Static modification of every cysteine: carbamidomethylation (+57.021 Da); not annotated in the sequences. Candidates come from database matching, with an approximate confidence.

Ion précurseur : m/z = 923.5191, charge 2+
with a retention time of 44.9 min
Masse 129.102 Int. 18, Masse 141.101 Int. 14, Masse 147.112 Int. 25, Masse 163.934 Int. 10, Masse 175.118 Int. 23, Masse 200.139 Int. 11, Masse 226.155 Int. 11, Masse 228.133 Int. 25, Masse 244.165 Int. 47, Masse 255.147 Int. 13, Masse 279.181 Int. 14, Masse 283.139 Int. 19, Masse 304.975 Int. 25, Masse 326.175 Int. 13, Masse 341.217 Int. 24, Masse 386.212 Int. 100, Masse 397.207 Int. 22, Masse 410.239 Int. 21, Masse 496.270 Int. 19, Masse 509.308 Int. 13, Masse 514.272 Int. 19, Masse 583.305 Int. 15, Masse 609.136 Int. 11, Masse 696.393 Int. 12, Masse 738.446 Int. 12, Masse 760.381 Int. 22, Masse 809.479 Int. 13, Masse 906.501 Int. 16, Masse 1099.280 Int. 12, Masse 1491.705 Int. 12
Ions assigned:
147.112  y1
244.165  y2
226.155  b2
738.446  b7
129.102  y1-H2O
906.501  y8-H2O
279.181  b3-H2O
Top hit: KPAQTLVSPSHLLTEPK
Confidence: 90%
Monoisotopic mass: 1845.0360 Da
Error: -6.7 ppm
Cleavages seen: 4 of 16
Protein match: Coiled-coil and C2 domain-containing protein 1B (Cc2d1b, Q8BRN9)
Position in protein: 495-511
Organism: Mus musculus
Residues whose order the peaks leave open: K1-P2, A3-V7, S8-E15

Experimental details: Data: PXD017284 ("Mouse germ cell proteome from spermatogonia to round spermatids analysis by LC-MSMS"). Sample origin: Mus musculus. Proteomic profiling of mouse male germ cells isolated at nine sub-stages of spermatogenesis, from spermatogonia through meiosis to round spermatids. Each sample's peptides were split into five high-pH fractions and each fraction was analysed three times. Sample conditions: material: male germ cells; fraction: fraction 5. enzyme=trypsin. These are HCD spectra acquired on Q Exactive HF.